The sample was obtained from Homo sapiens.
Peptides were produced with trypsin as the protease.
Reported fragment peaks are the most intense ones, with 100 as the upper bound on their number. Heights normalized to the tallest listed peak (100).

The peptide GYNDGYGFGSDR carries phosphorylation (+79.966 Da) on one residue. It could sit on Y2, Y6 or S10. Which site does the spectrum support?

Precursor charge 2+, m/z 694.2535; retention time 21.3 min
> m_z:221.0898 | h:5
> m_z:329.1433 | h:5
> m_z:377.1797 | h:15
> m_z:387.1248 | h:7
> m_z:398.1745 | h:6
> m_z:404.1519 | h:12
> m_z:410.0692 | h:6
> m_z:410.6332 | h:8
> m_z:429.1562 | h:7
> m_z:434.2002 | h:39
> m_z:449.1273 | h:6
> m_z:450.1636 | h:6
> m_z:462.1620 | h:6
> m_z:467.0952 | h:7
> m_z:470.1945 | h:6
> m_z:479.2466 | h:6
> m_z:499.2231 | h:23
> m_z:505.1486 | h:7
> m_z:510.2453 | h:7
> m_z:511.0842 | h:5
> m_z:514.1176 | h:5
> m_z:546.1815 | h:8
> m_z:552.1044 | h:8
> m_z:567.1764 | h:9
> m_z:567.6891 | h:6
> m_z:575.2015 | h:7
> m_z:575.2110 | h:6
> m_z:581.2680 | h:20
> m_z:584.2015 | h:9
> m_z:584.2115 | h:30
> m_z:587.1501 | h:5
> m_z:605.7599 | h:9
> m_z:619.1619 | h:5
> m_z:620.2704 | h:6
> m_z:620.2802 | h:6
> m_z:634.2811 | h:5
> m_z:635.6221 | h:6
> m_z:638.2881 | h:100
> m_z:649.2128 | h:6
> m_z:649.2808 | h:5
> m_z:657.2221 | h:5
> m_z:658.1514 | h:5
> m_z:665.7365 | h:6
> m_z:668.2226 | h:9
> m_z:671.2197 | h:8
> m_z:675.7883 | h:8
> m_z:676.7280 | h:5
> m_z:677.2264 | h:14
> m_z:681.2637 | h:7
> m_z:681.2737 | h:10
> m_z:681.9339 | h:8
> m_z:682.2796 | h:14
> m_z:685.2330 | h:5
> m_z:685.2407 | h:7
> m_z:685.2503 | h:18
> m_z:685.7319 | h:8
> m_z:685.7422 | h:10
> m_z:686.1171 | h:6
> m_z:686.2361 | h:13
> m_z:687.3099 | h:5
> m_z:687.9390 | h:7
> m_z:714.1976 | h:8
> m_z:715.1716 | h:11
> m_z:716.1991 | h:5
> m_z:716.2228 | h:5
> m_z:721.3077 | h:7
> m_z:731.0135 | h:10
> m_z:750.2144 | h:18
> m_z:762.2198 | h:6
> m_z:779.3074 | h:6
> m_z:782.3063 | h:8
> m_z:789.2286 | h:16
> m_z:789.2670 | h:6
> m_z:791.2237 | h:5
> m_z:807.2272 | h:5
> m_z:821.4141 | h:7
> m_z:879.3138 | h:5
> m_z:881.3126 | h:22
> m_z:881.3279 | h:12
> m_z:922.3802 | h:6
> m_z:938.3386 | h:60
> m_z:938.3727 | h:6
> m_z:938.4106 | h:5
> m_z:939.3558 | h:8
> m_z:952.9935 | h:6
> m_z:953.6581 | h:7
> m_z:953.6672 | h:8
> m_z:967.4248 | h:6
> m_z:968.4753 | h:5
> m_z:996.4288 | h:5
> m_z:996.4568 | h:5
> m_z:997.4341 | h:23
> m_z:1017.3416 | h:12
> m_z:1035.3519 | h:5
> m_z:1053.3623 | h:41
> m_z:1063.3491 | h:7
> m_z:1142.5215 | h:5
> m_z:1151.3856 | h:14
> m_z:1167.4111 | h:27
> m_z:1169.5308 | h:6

Localization to Y6 is in line with y10++ at 584.2115, y8 at 938.3386 and y9 at 1053.3623; localization to Y2 is not. The observation of y4 at 434.2002, y5 at 581.2680 and y6 at 638.2881 is consistent with Y6 and inconsistent with S10. Y6 is the site: GYNDGY[Phospho]GFGSDR.

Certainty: firm
Fragment assignments: 377.1797 is y3, 434.2002 is y4, 581.2680 is y5, 638.2881 is y6, 881.3126 is y7, 938.3386 is y8, 1053.3623 is y9, 1167.4111 is y10, 584.2115 is y10++, 665.7365 is y11++, 221.0898 is b2, 450.1636 is b4, 750.2144 is b6, 807.2272 is b7, 620.2802 is y6-H2O, 1035.3519 is y9-H2O, 575.2015 is y10-H2O++, 657.2221 is y11-NH3++, 789.2286 is b7-H2O, 685.2503 is prec-H2O++, 685.7422 is prec-NH3++, 505.1486 is GY[Phospho]GF internal